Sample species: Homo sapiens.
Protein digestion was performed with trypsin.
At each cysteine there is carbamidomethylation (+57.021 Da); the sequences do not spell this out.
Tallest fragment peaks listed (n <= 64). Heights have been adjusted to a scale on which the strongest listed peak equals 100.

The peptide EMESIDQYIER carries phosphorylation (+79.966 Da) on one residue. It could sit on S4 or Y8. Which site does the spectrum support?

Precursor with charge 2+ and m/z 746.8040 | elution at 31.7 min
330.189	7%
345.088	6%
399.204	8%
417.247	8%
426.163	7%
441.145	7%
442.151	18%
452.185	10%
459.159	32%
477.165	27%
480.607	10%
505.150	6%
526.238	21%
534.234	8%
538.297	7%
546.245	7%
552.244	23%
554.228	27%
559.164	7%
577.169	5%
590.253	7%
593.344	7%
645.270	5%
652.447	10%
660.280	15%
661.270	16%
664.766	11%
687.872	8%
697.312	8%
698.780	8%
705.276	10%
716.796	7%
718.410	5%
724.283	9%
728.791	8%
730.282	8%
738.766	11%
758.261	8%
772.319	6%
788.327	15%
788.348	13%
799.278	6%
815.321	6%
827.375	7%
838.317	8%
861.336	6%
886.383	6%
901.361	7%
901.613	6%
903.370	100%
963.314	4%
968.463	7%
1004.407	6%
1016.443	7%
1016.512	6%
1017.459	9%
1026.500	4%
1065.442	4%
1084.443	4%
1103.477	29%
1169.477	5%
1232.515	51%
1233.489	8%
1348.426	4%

Placement on Y8 fits b4 at 477.165, y5 at 788.327 and y6 at 903.370; placement on S4 does not. Site = Y8; peptide = EMESIDQY(ph)IER.

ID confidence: 99%
Explained peaks: 417.25 (y3), 660.28 (y4), 788.33 (y5), 903.37 (y6), 452.19 (y6 2+), 1016.44 (y7), 1103.48 (y8), 552.24 (y8 2+), 1232.52 (y9), 477.17 (b4), 590.25 (b5), 705.28 (b6), 459.16 (b4-H2O), 815.32 (b7-H2O)